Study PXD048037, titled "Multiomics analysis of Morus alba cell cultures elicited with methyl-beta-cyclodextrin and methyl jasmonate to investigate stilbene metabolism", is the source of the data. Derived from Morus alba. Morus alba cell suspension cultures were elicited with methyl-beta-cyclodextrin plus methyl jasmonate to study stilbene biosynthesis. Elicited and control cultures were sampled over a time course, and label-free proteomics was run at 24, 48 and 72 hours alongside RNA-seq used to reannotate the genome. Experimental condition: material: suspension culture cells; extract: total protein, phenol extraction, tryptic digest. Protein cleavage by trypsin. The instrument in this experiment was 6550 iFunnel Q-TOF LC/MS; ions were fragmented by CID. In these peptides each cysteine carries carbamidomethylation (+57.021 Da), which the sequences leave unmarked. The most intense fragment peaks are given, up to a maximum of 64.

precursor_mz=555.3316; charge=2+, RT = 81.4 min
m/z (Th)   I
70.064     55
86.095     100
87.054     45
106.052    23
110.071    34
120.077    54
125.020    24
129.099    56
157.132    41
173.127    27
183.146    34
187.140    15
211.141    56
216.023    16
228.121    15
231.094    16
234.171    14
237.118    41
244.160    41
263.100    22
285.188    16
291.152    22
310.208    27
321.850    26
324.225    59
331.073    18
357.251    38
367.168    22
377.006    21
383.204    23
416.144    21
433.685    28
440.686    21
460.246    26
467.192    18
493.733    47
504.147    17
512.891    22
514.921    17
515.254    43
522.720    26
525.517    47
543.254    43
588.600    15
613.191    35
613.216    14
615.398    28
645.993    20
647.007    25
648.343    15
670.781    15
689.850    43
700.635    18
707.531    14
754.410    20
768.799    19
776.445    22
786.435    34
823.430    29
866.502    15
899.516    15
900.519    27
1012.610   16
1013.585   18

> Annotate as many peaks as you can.
y3+ (357.251); y8+ (786.435); y9+ (899.516); y10+ (1012.610); b2+ (211.141); b3+ (324.225); b9+ (866.502); a2+ (183.146); immonium P (70.064); immonium L/I (86.095)

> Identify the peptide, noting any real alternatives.
PLLTEAGALPK
Assignment confidence: near certain
Runners-up: none found

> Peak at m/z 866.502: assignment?
m/z 866.502 = b9+; the first 9 residues (PLLTEAGAL), charge 1+.

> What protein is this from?
Glutaredoxin (X2C0H0), residues 13 to 23.

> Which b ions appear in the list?
b2, b3 and b9.

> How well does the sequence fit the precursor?
The calculated m/z is 555.3319, so the error is -0.5 ppm.